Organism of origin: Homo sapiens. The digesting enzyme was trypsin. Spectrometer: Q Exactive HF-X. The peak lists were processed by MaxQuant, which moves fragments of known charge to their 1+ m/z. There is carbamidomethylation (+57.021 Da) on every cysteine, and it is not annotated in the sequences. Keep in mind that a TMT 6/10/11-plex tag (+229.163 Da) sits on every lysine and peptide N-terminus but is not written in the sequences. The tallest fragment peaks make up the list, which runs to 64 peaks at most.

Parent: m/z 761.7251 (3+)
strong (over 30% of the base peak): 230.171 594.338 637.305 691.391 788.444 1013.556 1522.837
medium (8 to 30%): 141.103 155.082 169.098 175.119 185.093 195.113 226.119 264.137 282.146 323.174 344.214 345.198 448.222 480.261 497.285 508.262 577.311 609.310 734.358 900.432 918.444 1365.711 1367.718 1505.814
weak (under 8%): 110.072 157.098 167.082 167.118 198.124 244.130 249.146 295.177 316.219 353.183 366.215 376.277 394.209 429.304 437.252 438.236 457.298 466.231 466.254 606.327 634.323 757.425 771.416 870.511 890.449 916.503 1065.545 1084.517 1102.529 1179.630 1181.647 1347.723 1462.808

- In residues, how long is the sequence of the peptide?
  It contains 20 residues.

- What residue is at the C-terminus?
  R (arginine).

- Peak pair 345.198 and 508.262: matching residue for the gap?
  The step is 163.064; tyrosine (Y) has residue mass 163.063 and matches it.

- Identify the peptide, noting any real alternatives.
  DYEPPSPSPAPGAPPPPPQR
Match confidence: secure

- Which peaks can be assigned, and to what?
  141.10,internal PA-CO
155.08,internal PG
157.10,internal PS-CO
167.08,internal PS-H2O
167.12,internal PP-CO
169.10,internal PA
175.12,y1
185.09,internal PS
195.11,internal PP
198.12,internal PQ-CO
226.12,internal PQ
230.17,tag ion
249.15,y4^2
264.14,internal PPS-H2O
282.15,internal PPS
323.17,internal PPQ
345.20,b1
353.18,internal PSPA
394.21,internal PAPGA
466.23,internal PPSPS
497.29,y4
508.26,b2
577.31,y5-NH3
594.34,y5
609.31,a3
637.31,b3
691.39,y6
734.36,b4
771.42,y7-NH3
788.44,y7
890.45,a6
900.43,b6-H2O
916.50,y9
918.44,b6
1013.56,y10
1084.52,b8-H2O
1102.53,b8
1181.65,y12
1347.72,y14-H2O

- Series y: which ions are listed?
  y1, y4, y5, y6, y7, y9, y10 and y12.

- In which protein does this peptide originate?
  Afadin (AFDN, P55196), residues 1691 to 1710.

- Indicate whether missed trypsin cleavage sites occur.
  Zero.

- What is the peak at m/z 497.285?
  For m/z 497.285, the assignment is y4: the last 4 residues (PPQR), charge 1+.